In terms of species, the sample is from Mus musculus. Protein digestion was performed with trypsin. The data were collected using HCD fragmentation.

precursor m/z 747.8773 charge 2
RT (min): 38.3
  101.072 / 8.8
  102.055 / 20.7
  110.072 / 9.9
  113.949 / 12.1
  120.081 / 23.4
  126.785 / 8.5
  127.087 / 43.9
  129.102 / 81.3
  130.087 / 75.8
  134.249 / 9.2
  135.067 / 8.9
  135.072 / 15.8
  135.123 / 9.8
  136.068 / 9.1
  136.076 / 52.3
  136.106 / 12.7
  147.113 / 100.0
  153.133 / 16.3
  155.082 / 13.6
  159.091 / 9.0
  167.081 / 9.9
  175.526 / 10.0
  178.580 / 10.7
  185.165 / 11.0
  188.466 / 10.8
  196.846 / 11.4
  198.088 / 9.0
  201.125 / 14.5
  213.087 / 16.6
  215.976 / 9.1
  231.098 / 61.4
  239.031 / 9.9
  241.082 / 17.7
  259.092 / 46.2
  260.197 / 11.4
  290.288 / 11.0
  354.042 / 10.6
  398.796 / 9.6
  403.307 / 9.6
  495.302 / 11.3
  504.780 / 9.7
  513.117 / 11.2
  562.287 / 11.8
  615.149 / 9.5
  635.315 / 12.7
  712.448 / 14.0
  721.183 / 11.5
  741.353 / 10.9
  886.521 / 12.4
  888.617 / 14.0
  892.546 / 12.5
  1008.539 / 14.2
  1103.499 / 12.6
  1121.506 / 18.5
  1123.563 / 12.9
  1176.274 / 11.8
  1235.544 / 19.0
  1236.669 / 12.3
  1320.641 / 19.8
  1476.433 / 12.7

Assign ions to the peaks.
y1 147.11, y2 260.20, y8 1008.54, y8(2+) 504.78, y9 1123.56, y9(2+) 562.29, y10 1236.67, b2 259.09, b9 1121.51, b10 1235.54, y1-18 129.10, y1-17 130.09, b2-18 241.08, b9-18 1103.50, a1 102.06, a2 231.10, immonium Y 136.08

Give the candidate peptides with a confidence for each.
EELDSYRLDNIK
Match probability: 0.99

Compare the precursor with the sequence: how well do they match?
Theoretical m/z = 747.8754, thus error = +2.6 ppm.

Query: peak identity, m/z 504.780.
m/z: 504.780 | Ion: y8(2+) | Description: the last 8 residues (SYRLDNIK), charge 2+